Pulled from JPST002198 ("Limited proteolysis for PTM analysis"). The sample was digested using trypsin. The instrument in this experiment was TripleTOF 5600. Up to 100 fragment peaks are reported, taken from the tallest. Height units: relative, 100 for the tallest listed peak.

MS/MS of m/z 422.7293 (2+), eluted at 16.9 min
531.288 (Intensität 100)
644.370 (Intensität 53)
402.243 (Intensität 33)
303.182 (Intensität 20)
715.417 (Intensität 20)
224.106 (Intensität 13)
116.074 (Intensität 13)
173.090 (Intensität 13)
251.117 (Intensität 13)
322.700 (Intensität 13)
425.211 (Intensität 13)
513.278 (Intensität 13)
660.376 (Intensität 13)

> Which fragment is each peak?
ion	m/z
a(2)	173.090
y(2)	303.182
y(3)	402.243
b(4)-H2O	425.211
y(4)-H2O	513.278
y(4)	531.288
y(5)	644.370
y(6)	715.417

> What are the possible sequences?
EALEVQR
Reliability: 99%

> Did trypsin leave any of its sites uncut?
No missed cleavages.

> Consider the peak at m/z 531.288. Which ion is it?
The annotation at m/z 531.288 is y(4), which stands for the last 4 residues (EVQR), charge 1+.

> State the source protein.
Aminomethyltransferase (gcvT, Q8XD32, Escherichia coli), residues 268 to 274.

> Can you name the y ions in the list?
y2, y3, y4, y5 and y6.